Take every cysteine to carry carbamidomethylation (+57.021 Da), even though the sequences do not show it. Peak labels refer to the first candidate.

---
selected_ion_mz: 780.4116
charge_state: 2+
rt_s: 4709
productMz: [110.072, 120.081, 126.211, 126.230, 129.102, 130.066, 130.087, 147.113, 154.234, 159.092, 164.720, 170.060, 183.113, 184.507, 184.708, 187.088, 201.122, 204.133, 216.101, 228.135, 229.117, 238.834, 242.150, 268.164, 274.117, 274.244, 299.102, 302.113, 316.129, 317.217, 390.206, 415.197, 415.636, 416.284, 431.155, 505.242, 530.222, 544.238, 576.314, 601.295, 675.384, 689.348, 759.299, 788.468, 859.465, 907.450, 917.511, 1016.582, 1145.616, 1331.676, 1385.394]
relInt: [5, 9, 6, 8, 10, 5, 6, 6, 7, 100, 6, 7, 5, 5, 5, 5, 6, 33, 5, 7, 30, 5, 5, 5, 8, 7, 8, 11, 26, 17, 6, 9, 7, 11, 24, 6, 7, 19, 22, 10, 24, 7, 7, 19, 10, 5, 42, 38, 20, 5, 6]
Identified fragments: y(1) +K = 147.113 | y(2) +G = 204.133 | y(3) +I = 317.217 | y(4) +V = 416.284 | y(5) +C = 576.314 | y(6) +V = 675.384 | y(7) +L = 788.468 | y(8) +E = 917.511 | y(9) +V = 1016.582 | y(10) +E = 1145.616 | b(2) +ID = 229.117 | b(3) +W = 415.197 | b(4) +E = 544.238 | y(1)-H2O = 129.102 | y(1)-NH3 = 130.087 | a(2) = 201.122 | int(DW-CO) = 274.117 | int(DW) = 302.113 | int(WE) = 316.129 | int(DWE) = 431.155 | int(DWEV) = 530.222 | imm(W) = 159.092
Hits:
  IDWEVELVCVIGK: almost certain
Elemental formula: C71H114N16O21S; Calculated monoisotopic mass: 1558.8065 Da; Intensity explained: 73%; Bonds covered: 11 of 12; From protein: GH23390p (Dmel\CG6028, Q95SI7); Organism: Drosophila melanogaster; Neutral mass: 1558.809 Da

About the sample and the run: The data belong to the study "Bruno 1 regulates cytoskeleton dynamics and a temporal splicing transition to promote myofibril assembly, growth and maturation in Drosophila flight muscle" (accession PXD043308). This one is from Drosophila melanogaster. Sample details: material: flight muscle. Cleaved with trypsin. Spectra were recorded on Q Exactive HF using HCD fragmentation.